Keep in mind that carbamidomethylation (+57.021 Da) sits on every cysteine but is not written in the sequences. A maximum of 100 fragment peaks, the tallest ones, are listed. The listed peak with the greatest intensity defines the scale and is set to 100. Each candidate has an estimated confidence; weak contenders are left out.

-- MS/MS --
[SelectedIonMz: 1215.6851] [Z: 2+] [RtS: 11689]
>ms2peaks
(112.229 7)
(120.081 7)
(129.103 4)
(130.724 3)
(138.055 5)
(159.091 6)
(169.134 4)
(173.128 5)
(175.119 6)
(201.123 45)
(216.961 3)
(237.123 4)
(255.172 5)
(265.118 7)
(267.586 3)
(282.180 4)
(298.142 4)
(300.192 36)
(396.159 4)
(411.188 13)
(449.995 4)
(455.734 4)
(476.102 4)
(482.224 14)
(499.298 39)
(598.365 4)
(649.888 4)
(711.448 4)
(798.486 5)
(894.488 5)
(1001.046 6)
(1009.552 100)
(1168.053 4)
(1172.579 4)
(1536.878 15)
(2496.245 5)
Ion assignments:
173.13 a2
175.12 y1
201.12 b2
282.18 b3-H2O
300.19 b3
411.19 int. PPTD
482.22 int. PPTDA
499.30 y4
598.37 y5
711.45 y6
798.49 y7
894.49 b9
1001.05 y19-NH3²⁺
1009.55 y19²⁺
1536.88 y14
Proposed peptide: SLVLPPTDAPSEQALLSLVPVQR (good)
Mods: none
Theoretical neutral mass: 2429.3530 Da
Precursor mass error: +1.1 ppm
Explained intensity: 76%
Cleavages seen: 9 of 22
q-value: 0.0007
Source protein: Band 3 anion transport protein (SLC4A1, P02730)
Protein's organism: Homo sapiens
Precursor neutral mass: 2429.356 Da
Specificity: one end was not made by the enzyme
Order not shown by the fragments: S1-L2, P5-A9, P10-L16, P20-Q22

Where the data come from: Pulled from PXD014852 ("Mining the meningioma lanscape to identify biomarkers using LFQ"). Material from Homo sapiens was analysed. The sample: material: brain tumor tissue; clinical group: meningioma. Digestion of the proteins employed trypsin. Mass spectrometer Q Exactive, fragmentation HCD.